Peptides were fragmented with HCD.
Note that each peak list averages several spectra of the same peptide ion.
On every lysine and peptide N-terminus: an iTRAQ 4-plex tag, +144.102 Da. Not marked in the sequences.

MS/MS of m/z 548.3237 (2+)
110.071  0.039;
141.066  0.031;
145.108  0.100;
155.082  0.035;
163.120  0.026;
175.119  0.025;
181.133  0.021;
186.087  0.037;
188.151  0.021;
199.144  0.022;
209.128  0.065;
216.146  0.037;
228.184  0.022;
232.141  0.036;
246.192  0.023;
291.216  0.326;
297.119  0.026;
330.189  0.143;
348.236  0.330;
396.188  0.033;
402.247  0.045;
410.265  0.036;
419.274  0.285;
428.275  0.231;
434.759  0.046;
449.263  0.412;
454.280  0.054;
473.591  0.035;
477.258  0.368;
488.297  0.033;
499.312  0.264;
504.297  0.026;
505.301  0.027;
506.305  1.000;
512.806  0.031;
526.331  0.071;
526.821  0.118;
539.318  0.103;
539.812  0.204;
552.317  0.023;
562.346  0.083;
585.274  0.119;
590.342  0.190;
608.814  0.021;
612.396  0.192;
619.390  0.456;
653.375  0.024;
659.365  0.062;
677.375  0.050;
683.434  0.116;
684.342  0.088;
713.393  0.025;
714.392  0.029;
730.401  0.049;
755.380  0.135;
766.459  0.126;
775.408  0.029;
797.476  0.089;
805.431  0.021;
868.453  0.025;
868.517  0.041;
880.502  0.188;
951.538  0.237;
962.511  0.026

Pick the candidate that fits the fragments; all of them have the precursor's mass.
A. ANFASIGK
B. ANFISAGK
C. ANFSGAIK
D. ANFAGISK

Best fit: B

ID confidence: confident
What each peak is:
whole tag: 145.11
a1+: 188.15
b1+: 216.15
y1+: 291.22
b2+: 330.19
y2+: 348.24
y3-NH3+: 402.25
y3+: 419.27
a3+: 449.26
b3+: 477.26
y4-H2O+: 488.30
y4+: 506.31
precursor-H2O++: 539.32
precursor-NH3++: 539.81
a4+: 562.35
b4+: 590.34
y5+: 619.39
b5-H2O+: 659.37
b5+: 677.38
b6-H2O+: 730.40
y6+: 766.46
b7+: 805.43
y7+: 880.50